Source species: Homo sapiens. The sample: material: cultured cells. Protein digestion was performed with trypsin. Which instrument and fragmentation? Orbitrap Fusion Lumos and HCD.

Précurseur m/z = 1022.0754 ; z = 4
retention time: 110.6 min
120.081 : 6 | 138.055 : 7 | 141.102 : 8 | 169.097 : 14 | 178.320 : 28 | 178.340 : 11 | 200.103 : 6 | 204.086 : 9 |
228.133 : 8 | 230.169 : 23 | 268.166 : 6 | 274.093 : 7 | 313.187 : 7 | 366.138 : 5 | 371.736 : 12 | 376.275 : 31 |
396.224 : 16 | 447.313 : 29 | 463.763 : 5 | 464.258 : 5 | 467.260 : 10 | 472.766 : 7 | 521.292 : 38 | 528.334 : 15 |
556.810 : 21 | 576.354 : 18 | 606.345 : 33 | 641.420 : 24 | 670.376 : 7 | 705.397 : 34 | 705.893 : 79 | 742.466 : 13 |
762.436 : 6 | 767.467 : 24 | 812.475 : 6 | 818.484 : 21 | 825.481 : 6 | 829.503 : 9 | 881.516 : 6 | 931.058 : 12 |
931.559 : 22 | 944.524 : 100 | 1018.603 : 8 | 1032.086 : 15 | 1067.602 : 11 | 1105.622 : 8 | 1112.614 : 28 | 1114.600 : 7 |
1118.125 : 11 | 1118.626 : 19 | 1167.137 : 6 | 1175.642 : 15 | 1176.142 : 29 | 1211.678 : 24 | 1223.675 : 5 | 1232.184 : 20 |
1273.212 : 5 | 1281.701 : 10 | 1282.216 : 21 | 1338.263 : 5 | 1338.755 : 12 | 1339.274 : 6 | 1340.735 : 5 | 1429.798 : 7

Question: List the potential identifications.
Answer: (tmt)-GVAALTSDPAVQAIVLDTASDVLDK(tmt)ASSLIEEAK(tmt)
ID confidence: very high
Could also be: none found

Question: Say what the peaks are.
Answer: y1 (376.275), y2 (447.313), y3 (576.354), y4 (705.397), y5 (818.484), y6 (931.559), y7 (1018.603), y8 (1105.622), y10²⁺ (767.467), y12²⁺ (881.516), y13²⁺ (931.058), y15²⁺ (1032.086), y16²⁺ (1067.602), y17²⁺ (1118.125), y18²⁺ (1175.642), y19²⁺ (1232.184), y21²⁺ (1338.263), b4 (528.334), b5 (641.420), b6 (742.466), b7 (829.503), b8 (944.524), b10 (1112.614), b11 (1211.678), y18-NH3²⁺ (1167.137), y19-NH3²⁺ (1223.675), y20-NH3²⁺ (1273.212), int(PA-CO) (141.102), int(PA) (169.097), int(QA) (200.103), int(VQ) (228.133), int(PAV) (268.166), int(QAI) (313.187), int(PAVQ) (396.224), int(PAVQA) (467.260), tag ion (230.169), y17²⁺ M+1 (1118.626), y18²⁺ M+1 (1176.142), y21²⁺ M+1 (1338.755)

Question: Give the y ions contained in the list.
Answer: y1, y2, y3, y4, y5, y6, y7, y8, y10, y12, y13, y15, y16, y17, y18, y19 and y21.

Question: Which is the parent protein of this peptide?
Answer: Talin-1 (TLN1, Q9Y490), residues 1137 to 1170.